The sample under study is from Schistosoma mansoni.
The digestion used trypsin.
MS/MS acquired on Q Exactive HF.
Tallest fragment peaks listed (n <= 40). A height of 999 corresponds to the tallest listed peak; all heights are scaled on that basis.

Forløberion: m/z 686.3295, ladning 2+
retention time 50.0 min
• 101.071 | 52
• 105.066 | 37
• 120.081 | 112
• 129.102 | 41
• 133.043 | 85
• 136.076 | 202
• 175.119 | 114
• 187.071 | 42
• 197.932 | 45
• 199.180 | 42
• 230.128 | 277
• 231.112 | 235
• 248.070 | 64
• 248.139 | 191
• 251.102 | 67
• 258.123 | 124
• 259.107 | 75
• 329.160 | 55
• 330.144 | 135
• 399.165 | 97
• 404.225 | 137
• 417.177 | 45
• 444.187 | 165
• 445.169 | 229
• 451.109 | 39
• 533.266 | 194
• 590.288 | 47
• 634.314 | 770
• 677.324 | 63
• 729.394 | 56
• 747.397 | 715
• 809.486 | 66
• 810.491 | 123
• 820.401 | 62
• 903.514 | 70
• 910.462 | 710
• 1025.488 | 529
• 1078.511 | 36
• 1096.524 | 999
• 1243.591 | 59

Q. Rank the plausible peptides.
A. QFADYLTETQR (high, 99%)

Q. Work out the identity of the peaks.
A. 1096.524 = y9, 634.314 = y5, 747.397 = y6, 910.462 = y7, 1025.488 = y8, 445.169 = b4-NH3, 136.076 = immonium Y, 533.266 = y4, 248.139 = a2, 444.187 = b4-H2O, 404.225 = y3, 330.144 = b3-NH3, 258.123 = b2-H2O, 175.119 = y1, 120.081 = immonium F, 259.107 = b2-NH3, 677.324 = precursor-H2O(2+), 1243.591 = y10, 329.160 = b3-H2O, 101.071 = a1, 187.071 = internal-AD, 1078.511 = y9-H2O

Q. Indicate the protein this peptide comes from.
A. Ferritin-2 heavy chain (SCM-2, P25320), residues 145 to 155; it is shared, with other genes numbering 1.

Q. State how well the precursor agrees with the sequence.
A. Calculation gives m/z 686.3306, hence an error of -1.6 ppm.

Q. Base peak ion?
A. Ion: y9. m/z: 1096.524. Corresponds to the last 9 residues (ADYLTETQR), charge 1+.

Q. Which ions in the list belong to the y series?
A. y1, y3, y4, y5, y6, y7, y8, y9 and y10.